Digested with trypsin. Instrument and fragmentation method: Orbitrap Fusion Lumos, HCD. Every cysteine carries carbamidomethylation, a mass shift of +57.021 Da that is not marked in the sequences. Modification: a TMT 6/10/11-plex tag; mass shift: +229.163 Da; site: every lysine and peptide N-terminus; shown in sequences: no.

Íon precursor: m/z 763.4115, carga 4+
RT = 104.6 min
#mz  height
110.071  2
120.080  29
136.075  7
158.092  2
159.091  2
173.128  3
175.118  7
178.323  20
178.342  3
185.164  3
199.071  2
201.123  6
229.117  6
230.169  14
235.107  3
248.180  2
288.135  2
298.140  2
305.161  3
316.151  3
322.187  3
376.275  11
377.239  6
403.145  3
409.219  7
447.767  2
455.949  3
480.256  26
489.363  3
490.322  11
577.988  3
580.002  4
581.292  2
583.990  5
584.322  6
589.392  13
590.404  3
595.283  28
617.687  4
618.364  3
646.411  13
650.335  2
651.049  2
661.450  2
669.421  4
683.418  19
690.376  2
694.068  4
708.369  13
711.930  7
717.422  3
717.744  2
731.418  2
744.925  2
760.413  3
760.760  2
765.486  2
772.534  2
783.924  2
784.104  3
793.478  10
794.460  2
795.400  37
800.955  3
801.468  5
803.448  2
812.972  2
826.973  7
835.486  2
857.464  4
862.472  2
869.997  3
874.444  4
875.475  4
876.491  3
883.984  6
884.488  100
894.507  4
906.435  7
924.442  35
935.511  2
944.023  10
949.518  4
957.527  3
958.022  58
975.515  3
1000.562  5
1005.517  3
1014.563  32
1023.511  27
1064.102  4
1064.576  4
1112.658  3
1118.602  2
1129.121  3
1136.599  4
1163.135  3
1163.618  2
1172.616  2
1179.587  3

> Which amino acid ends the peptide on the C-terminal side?
R (arginine).

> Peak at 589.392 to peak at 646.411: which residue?
Delta = 57.019; match: glycine (G) (residue mass 57.021).

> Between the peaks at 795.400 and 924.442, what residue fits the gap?
Here the gap is 129.042, a match for glutamate (E) with its residue mass of 129.043.

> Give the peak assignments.
120.080 F immonium, 158.092 y1-NH3, 173.128 internal SL-CO, 175.118 y1, 201.123 internal SL, 229.117 internal VE, 230.169 whole tag, 235.107 internal SF, 298.140 internal VES-H2O, 305.161 y2-NH3, 316.151 internal VES, 322.187 y2, 377.239 b1, 403.145 internal GTED, 409.219 y3, 480.256 y4, 490.322 b2, 589.392 b3, 595.283 y5, 646.411 b4, 683.418 b8++, 708.369 y6, 711.930 b9++, 765.486 a5, 793.478 b5, 795.400 y7, 826.973 b11++, 875.475 b12-H2O++, 884.488 b12++, 906.435 y8-H2O, 924.442 y8, 958.022 b13++, 1014.563 b14++, 1023.511 y9, 1064.102 b15++, 1136.599 y10, 1163.135 b17-H2O++, 1163.618 b17-NH3++

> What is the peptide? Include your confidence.
- FLVGFTNKGTEDFIVESLDASFR (high)